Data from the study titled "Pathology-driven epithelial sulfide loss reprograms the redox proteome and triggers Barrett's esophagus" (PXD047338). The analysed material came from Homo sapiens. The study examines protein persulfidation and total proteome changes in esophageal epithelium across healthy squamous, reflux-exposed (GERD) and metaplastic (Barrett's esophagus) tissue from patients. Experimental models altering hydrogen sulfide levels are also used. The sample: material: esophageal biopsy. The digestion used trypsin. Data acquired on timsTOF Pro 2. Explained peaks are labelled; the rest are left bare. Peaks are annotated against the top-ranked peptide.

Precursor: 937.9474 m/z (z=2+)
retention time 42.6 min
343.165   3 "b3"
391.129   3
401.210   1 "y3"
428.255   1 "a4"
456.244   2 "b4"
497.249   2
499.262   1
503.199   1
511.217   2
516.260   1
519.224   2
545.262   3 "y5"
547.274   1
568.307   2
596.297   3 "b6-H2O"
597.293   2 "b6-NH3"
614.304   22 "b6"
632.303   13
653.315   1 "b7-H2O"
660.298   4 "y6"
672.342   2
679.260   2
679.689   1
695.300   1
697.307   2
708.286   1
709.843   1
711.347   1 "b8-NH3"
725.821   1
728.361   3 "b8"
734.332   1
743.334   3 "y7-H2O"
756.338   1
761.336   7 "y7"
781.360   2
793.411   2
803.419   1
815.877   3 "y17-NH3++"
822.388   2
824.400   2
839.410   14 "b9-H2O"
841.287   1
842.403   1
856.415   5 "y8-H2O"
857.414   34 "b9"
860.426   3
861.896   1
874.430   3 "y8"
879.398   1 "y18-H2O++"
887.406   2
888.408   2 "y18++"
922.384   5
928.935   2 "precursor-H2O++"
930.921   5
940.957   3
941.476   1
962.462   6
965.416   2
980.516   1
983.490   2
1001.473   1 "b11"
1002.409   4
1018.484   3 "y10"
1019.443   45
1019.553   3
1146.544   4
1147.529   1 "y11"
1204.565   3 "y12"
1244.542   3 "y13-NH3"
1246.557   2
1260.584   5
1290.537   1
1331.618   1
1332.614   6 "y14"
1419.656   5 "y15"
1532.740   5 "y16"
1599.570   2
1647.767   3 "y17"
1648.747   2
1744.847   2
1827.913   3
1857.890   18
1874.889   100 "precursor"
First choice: VQDLSAGGQ[Deamidated]GSLTDSGPER
How sure: favoured, 70%
Other possibilities: VQDLSAGGQGSLTDSGPER at M+1 (outside chance, 15%)
The 1 Da shift has two readings: isotope or deamidation.
Source protein: Alpha-taxilin (TXLNA, P40222)
Position in protein: 485-503
Protein's organism: Homo sapiens
Observed mass: 1873.880 Da